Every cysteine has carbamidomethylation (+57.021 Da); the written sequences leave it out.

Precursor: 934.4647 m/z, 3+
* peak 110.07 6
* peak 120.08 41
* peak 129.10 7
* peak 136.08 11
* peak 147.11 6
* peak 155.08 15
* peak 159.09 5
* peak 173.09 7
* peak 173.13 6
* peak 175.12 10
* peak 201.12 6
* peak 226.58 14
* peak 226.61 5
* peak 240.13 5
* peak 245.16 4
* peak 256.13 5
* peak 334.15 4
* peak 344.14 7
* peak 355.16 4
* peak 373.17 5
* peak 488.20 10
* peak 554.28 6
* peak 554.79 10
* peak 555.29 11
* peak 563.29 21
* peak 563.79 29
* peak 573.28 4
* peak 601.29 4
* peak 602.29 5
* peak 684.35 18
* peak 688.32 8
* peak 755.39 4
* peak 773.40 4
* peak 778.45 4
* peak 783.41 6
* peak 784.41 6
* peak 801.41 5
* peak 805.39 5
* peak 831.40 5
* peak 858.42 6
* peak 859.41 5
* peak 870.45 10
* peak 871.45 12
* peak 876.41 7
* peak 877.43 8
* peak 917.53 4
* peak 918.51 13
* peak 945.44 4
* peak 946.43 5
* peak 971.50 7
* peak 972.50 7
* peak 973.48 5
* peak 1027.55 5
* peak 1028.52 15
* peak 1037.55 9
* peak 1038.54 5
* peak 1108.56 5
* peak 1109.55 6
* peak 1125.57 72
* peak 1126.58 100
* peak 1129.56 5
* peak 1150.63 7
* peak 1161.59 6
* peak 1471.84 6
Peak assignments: 175.12 [y1 +R]; 684.35 [y5]; 783.41 [y6 +V]; 870.45 [y7 +S]; 971.50 [y8 +T]; 1028.52 [y9 +G]; 1125.57 [y10 +P]; 563.29 [y10²⁺]; 876.41 [b9]; 1108.56 [y10-NH3]; 554.28 [y10-H2O²⁺]; 554.79 [y10-NH3²⁺]; 945.44 [b10-H2O]; 256.13 [internal-PGT]; 344.14 [internal-LDD]; 373.17 [internal-DGIS]; 120.08 [F immonium]; 555.29 [y10-NH3²⁺ M+1]; 972.50 [y8 M+1]; 1109.55 [y10-NH3 M+1]; 1126.58 [y10 M+1]
Putative IDs:
* AAFDSVDGISIGSLDDIPGTSVTNFFR: probable, 90%
Chemical formula: C124H189N31O43
Calculated mass: 2800.3556 Da
Matched intensity: 55%
Bonds covered: 8 of 26
Measured neutral mass: 2800.372 Da

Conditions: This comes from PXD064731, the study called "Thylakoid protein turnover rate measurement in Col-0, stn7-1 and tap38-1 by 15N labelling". The sample is from Arabidopsis thaliana. Sample details: strain: Col-0; genotype: wild type; treatment: 15N metabolic labelling. Enzymatic digestion was performed using trypsin. Acquired on Orbitrap Exploris 240 with HCD.